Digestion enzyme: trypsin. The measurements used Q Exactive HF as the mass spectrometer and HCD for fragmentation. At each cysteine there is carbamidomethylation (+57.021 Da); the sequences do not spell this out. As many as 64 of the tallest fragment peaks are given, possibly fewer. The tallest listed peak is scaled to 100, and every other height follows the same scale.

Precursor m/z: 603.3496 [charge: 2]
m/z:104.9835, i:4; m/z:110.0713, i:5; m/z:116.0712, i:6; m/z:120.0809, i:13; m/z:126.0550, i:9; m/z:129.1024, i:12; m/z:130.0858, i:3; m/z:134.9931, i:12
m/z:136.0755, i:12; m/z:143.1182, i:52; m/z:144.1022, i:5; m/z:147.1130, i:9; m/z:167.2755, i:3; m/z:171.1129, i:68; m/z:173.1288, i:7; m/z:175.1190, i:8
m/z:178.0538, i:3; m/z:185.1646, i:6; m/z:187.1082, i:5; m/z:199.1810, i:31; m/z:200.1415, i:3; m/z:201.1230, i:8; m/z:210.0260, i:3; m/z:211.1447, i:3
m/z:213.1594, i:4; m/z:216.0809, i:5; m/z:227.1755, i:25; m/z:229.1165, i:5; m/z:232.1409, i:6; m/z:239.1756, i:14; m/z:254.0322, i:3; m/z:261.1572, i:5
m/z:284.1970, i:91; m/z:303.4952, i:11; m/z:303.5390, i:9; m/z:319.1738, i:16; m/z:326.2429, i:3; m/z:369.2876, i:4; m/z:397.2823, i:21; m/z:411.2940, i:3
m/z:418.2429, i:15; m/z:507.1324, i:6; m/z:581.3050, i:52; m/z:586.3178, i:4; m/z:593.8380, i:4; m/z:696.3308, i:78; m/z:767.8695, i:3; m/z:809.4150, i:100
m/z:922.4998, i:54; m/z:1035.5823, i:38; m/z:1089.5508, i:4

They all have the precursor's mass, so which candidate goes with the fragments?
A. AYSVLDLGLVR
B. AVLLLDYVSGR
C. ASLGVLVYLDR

B fits best.

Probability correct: 99%
Assigned peaks: imm(Y) 136.0755, a2 143.1182, b2 171.1129, y1 175.1190, int. VL-CO 185.1646, int. VS 187.1082, int. LL-CO 199.1810, int. LD-CO 201.1230, int. VL 213.1594, int. LL 227.1755, int. LD 229.1165, y2 232.1409, b3 284.1970, y3 319.1738, int. VLL 326.2429, a4 369.2876, b4 397.2823, y4 418.2429, y5 581.3050, y6 696.3308, y7 809.4150, y8 922.4998, y9 1035.5823